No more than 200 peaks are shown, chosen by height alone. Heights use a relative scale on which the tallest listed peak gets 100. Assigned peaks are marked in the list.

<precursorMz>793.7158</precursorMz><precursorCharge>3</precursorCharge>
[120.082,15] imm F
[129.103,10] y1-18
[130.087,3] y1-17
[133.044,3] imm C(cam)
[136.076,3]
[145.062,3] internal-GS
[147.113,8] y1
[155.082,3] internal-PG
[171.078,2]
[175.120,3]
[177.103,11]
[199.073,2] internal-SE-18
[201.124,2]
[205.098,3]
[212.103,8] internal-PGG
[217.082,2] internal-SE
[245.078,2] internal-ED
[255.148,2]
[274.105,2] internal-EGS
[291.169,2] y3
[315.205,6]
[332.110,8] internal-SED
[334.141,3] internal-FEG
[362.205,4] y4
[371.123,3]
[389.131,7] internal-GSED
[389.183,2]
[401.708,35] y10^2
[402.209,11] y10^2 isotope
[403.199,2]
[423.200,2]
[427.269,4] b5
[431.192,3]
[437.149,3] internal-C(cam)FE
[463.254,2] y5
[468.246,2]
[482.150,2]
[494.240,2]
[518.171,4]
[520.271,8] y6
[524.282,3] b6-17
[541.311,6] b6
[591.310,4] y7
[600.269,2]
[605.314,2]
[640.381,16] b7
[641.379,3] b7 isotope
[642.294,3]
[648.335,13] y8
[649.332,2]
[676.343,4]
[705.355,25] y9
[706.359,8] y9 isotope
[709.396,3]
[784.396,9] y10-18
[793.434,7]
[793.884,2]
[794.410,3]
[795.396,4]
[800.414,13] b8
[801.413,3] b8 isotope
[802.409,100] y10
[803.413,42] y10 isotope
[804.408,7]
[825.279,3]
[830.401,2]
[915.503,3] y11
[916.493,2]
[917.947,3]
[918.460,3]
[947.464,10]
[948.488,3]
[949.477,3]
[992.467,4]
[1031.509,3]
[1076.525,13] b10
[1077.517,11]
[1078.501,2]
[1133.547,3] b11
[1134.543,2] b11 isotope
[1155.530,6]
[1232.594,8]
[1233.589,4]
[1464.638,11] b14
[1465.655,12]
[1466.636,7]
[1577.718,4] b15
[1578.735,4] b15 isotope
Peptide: KGGALNVC(cam)FEGSEDLPGGAGTAGSK
Posterior probability: 99%
Not ruled out: none
Mass error: +3.5 ppm
Matched intensity: 70%
Cleavages seen: 16 of 24
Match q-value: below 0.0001
Neutral mass: 2378.126 Da
Residues whose order the peaks leave open: K1-L5, F9-E10, S12-D14, G23-S24

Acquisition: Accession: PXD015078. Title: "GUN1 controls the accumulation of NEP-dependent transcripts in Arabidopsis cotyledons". The specimen is from Arabidopsis thaliana. Soluble protein extracts from 6-day-old seedlings grown on plates with or without the plastid translation inhibitor lincomycin were analysed by DDA proteomics to find chloroplast transit peptide fragments. Wild type and gun1 mutants were compared; the runs here are wild type (Col-0) only. Recorded for this sample: strain: Col-0; genotype: wild type; material: seedlings (cotyledons); treatment: none (no lincomycin); time: 6 days after sowing; extract: soluble protein fraction. Protease: trypsin. Tandem mass spectra were obtained on Q Exactive.